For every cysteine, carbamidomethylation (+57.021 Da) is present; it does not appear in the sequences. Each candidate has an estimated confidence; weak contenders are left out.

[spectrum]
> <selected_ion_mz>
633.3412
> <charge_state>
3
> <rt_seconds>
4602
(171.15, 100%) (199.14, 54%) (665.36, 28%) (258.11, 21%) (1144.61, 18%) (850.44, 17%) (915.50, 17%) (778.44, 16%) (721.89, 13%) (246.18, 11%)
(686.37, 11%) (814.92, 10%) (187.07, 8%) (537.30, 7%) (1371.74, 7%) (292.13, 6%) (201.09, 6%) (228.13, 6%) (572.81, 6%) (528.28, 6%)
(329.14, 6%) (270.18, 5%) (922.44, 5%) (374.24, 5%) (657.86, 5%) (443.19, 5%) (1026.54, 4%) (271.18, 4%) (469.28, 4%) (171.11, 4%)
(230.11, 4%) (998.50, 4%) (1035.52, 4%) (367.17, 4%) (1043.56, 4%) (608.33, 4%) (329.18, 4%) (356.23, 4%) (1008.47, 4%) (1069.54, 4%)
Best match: VVAGEAGGITQHIGAYQVK (very high)
PTMs: none
Chemical formula: C84H136N24O26
Precursor error: -2.1 ppm
Bonds covered: 14 of 18
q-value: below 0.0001
Source protein: Translation initiation factor IF-2 (infB, Q5LWL4)
Protein positions: 359-377
Taxon: Ruegeria pomeroyi
Labelled peaks:
171.11	internal VA
171.15	a(2)
187.07	internal GE
199.14	b(2)
201.09	internal EA
228.13	internal QV
230.11	internal TQ
246.18	y(2)
258.11	internal AGE
270.18	b(3)
292.13	internal YQ
329.14	internal AGEA
329.18	internal GGIT
356.23	y(3)-18
367.17	internal TQH
374.24	y(3)
537.30	y(4)
572.81	y(10)^2
608.33	y(5)
657.86	y(12)^2
665.36	y(6)
686.37	y(13)^2
721.89	y(14)^2
778.44	y(7)
814.92	y(16)^2
850.44	y(17)^2
915.50	y(8)
1026.54	y(9)-17
1043.56	y(9)
1144.61	y(10)
1371.74	y(13)

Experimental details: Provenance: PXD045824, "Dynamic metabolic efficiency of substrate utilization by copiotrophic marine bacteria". Species in the dataset: Alteromonas macleodii and Ruegeria pomeroyi DSS-3. Experimental condition: strain: DSS-3; material: cells; medium: acetate. Digestion: trypsin. Spectrometer: Orbitrap Fusion.